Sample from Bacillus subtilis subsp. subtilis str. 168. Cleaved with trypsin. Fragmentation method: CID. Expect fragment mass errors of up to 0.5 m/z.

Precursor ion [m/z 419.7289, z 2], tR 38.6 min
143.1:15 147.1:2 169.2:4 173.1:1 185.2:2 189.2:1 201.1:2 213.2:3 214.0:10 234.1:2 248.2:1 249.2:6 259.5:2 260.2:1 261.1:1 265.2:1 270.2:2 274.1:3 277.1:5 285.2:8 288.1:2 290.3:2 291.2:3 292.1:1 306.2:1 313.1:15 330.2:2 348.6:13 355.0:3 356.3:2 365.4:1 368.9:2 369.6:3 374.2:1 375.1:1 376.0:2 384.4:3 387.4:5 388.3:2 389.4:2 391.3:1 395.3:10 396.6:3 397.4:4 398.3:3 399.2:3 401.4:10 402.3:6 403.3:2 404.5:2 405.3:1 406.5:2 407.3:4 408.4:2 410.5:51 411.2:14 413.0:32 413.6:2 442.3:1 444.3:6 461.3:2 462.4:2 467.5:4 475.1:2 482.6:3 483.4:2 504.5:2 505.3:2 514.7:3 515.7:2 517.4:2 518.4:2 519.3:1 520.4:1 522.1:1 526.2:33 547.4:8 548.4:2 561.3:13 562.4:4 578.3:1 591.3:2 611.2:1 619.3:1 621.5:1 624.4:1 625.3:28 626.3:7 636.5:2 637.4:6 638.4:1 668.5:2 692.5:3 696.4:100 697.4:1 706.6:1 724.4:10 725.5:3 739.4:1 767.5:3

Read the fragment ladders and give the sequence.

The precursor ion (m/z 419.7289, charge 2+) has a neutral mass of 837.443 Da.

The y-ion series, read from the C-terminus, with a start of 19.018 (water plus a proton):
y1 147.1: +128.1 = K/Q
y3 395.3: +248.2 = maybe F + T, or M(+15.99) + T; order not shown
y4 526.2: +130.9 = M
y5 625.3: +99.1 = V
y6 696.4: +71.1 = A
Subtracting the last y ion from MH+: 142.1 = possibly A + A

b series, N-terminal end first, starting from the mass of a proton (1.007):
b2 143.1: +142.1 = possibly A + A
b3 214.0: +70.9 = A
b5 444.3: +230.3 = maybe D + D, or E + T, or M + V; order not shown
b7 692.5: +248.2 = maybe F + T, or M(+15.99) + T; order not shown
Gap between the last b ion and the whole peptide (MH+, less water): 127.9 = K/Q

Together the steps give {142.1}AVM{248.2}(K/Q), with each open stretch written as its mass.

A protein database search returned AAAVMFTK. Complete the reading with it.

AA weighs 142.074, for the gap of 142.1.
FT weighs 248.116, for the gap of 248.2.
The peptide's calculated mass is 837.442 Da.

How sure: 99%
Assignments:
b2 143.1
y1 147.1
b3 214.0
a4 285.2
b4 or y5++ 313.1
y6++ 348.6
y3 395.3
precursor-H2O++ 410.5
b5 444.3
y4 526.2
y5 625.3
y5 isotope 626.3
b7 692.5
y6 696.4
y6 isotope 697.4